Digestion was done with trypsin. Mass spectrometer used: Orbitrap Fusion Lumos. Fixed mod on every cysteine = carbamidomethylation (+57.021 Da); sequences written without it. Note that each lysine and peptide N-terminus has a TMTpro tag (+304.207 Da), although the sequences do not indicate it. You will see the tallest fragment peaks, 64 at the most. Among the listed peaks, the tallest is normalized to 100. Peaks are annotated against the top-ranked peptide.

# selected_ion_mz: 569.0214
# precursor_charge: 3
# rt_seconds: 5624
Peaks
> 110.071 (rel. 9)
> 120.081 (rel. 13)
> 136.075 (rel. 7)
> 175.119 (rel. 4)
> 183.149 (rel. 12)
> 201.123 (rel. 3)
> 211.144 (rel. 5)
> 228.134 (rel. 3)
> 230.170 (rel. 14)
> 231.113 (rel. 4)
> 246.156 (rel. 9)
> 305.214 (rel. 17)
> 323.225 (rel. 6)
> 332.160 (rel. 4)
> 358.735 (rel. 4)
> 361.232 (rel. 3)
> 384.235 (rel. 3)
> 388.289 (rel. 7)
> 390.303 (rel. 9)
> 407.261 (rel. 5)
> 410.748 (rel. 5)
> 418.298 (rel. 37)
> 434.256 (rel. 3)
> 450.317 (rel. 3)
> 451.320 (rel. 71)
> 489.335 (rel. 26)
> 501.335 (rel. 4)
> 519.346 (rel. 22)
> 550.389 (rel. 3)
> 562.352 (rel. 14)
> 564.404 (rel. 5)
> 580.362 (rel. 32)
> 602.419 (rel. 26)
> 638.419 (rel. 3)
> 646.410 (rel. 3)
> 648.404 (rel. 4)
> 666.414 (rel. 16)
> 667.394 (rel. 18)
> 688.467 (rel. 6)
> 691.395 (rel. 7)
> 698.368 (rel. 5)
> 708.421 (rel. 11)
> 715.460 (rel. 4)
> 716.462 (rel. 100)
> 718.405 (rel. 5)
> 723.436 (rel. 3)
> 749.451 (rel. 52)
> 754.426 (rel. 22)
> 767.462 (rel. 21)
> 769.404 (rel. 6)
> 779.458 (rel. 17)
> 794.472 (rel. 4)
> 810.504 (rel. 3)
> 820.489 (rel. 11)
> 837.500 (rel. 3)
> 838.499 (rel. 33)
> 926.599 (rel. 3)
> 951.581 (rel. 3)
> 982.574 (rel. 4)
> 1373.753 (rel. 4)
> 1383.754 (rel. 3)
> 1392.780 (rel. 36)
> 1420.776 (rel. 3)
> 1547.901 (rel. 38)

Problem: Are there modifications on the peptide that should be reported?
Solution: None.

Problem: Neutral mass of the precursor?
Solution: M = (m/z − 1.00728) × 3 = 1704.042 Da.

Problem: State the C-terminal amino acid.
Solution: K, lysine.

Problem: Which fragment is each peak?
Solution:
y1+ +K	451.320
y2+ +E	580.362
y3+ +Q	708.421
y4+ +A	779.458
b1+ +L	418.298
b2+ +A	489.335
b3+ +L	602.419
b4+ +N	716.462
b6+ +PL	926.599
y2-H2O+	562.352
y3-NH3+	691.395
a1+	390.303
a4+	688.467
internal PL-CO	183.149
internal PL	211.144
internal LN	228.134
whole tag	305.214

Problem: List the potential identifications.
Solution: LALNPLAQEK
Confidence: very high
Likely co-fragmented peptide: ITFTALSSEK/3 at m/z 569.01, with b2+ 519.346, b3+ 666.414, y3+ 667.394, y4+ 754.426, b4+ 767.462, b5+ 838.499, b6+ 951.581